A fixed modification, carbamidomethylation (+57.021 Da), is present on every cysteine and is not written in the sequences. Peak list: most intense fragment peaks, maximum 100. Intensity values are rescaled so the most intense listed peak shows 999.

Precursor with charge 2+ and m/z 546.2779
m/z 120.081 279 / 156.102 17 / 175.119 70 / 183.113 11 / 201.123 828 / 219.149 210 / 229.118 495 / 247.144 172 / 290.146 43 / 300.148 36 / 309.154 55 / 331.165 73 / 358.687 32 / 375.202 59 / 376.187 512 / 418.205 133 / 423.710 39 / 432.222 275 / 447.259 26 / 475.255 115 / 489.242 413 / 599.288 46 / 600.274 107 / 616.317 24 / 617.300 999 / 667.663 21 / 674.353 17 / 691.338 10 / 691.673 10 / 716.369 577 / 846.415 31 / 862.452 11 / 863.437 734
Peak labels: 175.119 (y1), 290.146 (y2), 418.205 (y3), 489.242 (y4), 617.300 (y5), 309.154 (y5²⁺), 716.369 (y6), 358.687 (y6²⁺), 863.437 (y7), 432.222 (y7²⁺), 229.118 (b2), 376.187 (b3), 475.255 (b4), 674.353 (b6), 600.274 (y5-NH3), 846.415 (y7-NH3), 423.710 (y7-NH3²⁺), 201.123 (a2), 447.259 (a4), 219.149 (internal FV-CO), 247.144 (internal FV), 375.202 (internal FVQ), 120.081 (imm F)
Best match: DIFVQAQN(deam)R
Est. probability: 0.95
Monoisotopic mass: 1090.5407 Da
Intensity explained: 96%
Source protein: Protein FAM234B (FAM234B, A2RU67)
Residues: 343-351
Organism: Homo sapiens
Order taken from the database: D1-I2

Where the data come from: The sample was taken from Homo sapiens. Peptides were produced with trypsin as the protease. Fragment ions were generated by HCD.